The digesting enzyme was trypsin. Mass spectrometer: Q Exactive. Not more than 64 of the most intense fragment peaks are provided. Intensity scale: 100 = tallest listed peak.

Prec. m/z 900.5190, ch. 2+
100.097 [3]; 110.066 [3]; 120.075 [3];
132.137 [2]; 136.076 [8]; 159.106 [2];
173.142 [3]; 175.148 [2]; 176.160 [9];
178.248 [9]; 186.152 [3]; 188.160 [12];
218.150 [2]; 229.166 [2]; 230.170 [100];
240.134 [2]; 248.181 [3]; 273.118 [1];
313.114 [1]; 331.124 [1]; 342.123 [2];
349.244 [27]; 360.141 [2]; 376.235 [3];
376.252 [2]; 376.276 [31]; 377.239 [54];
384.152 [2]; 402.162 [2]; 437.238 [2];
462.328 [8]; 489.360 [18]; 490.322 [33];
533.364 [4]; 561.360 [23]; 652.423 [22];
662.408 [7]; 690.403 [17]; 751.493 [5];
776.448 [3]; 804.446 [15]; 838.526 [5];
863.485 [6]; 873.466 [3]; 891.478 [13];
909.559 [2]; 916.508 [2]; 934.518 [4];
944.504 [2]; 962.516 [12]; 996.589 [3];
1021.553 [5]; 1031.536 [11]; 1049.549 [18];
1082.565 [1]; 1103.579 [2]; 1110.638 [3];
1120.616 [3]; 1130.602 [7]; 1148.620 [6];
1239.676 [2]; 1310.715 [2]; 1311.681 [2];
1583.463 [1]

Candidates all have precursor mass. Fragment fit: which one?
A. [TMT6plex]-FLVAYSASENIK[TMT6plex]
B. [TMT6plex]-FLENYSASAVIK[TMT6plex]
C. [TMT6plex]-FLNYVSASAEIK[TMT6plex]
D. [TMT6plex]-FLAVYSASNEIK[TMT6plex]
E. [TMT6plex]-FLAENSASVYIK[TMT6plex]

Answer: E

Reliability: firm, 99%
Marked peaks: 136.076 -> immonium Y, 230.170 -> cleaved tag, 273.118 -> internal NSA, 313.114 -> internal ENS-H2O, 331.124 -> internal ENS, 349.244 -> a1, 376.276 -> y1, 377.239 -> b1, 402.162 -> internal AENS, 462.328 -> a2, 489.360 -> y2, 490.322 -> b2, 533.364 -> a3, 561.360 -> b3, 652.423 -> y3, 662.408 -> a4, 690.403 -> b4, 751.493 -> y4, 776.448 -> a5, 804.446 -> b5, 838.526 -> y5, 863.485 -> a6, 873.466 -> b6-H2O, 891.478 -> b6, 909.559 -> y6, 934.518 -> a7, 944.504 -> b7-H2O, 962.516 -> b7, 996.589 -> y7, 1021.553 -> a8, 1031.536 -> b8-H2O, 1049.549 -> b8, 1110.638 -> y8, 1120.616 -> a9, 1130.602 -> b9-H2O, 1148.620 -> b9, 1239.676 -> y9, 1310.715 -> y10, 1311.681 -> b10